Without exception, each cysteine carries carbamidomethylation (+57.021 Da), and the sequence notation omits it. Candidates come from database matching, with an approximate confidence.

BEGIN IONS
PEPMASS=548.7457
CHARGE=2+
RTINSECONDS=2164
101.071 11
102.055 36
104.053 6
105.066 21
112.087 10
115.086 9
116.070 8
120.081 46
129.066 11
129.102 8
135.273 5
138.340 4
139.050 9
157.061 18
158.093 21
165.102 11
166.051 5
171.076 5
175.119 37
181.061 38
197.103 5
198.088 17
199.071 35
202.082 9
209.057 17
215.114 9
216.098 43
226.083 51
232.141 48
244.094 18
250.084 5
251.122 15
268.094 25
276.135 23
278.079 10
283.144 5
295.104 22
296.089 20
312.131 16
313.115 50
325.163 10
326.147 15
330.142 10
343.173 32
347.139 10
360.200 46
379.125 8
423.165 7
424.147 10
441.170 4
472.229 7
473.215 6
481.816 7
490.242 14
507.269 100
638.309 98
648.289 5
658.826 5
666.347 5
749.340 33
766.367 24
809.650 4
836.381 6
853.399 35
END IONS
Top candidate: ENSQMFQGR
Posterior probability: 0.99
PTMs: none
Explained intensity: 67%
Bond coverage: 7 of 8
Taxon: Homo sapiens
Precursor neutral mass: 1095.477 Da
Annotation: y1 at 175.119, y2 at 232.141, y3 at 360.200, y4 at 507.269, y5 at 638.309, y6 at 766.367, y7 at 853.399, b2 at 244.094, y1-NH3 at 158.093, y2-NH3 at 215.114, y3-NH3 at 343.173, y4-NH3 at 490.242, y6-NH3 at 749.340, y7-NH3 at 836.381, b2-H2O at 226.083, b3-H2O at 313.115, b4-H2O at 441.170, a1 at 102.055, a2 at 216.098, internal-NS at 202.082, internal-FQ at 276.135, internal-NSQ-H2O at 312.131, internal-NSQ at 330.142, internal-SQM at 347.139, immonium Q at 101.071, immonium M at 104.053, immonium R-NH3 at 112.087, immonium F at 120.081

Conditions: The sample comes from Homo sapiens. The protease used was trypsin. Method used for fragmentation: HCD.